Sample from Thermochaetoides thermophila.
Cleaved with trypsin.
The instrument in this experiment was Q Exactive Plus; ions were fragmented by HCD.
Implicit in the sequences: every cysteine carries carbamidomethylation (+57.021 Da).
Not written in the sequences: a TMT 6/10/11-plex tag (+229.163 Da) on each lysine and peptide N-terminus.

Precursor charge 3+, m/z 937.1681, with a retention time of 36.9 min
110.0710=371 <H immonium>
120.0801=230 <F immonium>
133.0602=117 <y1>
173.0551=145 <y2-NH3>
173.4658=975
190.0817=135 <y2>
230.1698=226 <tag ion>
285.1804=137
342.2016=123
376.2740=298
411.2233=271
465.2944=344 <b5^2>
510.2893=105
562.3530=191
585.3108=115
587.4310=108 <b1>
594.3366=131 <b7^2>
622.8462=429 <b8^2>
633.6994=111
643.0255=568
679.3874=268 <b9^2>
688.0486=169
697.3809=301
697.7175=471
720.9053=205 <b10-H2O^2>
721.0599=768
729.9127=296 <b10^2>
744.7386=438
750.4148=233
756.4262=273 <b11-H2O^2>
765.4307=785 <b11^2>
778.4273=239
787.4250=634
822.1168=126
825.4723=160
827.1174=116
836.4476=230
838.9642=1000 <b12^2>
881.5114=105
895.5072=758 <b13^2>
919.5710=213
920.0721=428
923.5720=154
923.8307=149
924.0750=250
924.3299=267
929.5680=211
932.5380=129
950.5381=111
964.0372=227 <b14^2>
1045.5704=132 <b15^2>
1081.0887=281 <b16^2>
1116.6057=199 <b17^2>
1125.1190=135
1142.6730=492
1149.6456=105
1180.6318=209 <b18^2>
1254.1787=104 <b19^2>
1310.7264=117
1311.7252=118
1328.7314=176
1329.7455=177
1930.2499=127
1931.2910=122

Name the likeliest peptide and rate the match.
KAGVDEEGLTAFLHYAAQFLGN (prob. 0.99)

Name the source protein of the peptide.
Dipeptidyl peptidase 3 (CTHT_0009590, G0S0D1, Chaetomium thermophilum), residues 83 to 104.

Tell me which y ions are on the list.
y1 and y2.

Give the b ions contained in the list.
b1, b5, b7, b8, b9, b10, b11, b12, b13, b14, b15, b16, b17, b18 and b19.